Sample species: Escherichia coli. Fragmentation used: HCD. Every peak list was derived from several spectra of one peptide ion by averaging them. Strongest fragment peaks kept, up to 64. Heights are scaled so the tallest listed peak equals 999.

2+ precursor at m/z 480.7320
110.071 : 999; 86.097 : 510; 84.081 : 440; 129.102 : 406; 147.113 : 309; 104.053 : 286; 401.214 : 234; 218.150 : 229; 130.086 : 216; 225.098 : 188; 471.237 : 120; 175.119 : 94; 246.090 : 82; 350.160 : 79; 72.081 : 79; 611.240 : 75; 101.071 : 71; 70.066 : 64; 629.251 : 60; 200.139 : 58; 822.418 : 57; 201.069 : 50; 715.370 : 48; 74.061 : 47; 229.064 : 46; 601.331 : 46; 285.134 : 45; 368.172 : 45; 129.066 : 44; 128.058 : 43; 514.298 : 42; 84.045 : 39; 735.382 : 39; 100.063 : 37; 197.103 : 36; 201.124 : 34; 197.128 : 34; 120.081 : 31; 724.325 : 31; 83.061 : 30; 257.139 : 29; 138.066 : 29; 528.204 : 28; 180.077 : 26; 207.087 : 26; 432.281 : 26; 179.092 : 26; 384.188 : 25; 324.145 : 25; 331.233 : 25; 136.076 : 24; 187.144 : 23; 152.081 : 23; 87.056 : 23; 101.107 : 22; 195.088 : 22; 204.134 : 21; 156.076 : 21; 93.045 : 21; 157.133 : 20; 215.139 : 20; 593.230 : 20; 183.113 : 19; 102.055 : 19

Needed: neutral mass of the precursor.
959.449 Da = 2 × (m/z − 1.00728).

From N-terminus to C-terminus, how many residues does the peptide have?
The peptide has 8 residues.

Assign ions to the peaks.
m/z 175.119: y1 +R
m/z 401.214: y3 +PE
m/z 514.298: y4 +I
m/z 601.331: y5 +S
m/z 715.370: y6 +N
m/z 246.090: b2 +MN
m/z 384.188: y3-NH3
m/z 229.064: b2-NH3
m/z 70.066: P immonium
m/z 84.045: E-H2O immonium
m/z 86.097: L/I immonium
m/z 87.056: N immonium
m/z 102.055: E immonium
m/z 104.053: M immonium

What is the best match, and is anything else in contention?
MNNSIPER (confidence 0.99)

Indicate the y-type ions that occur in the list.
y1, y3, y4, y5 and y6.

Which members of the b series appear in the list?
b2.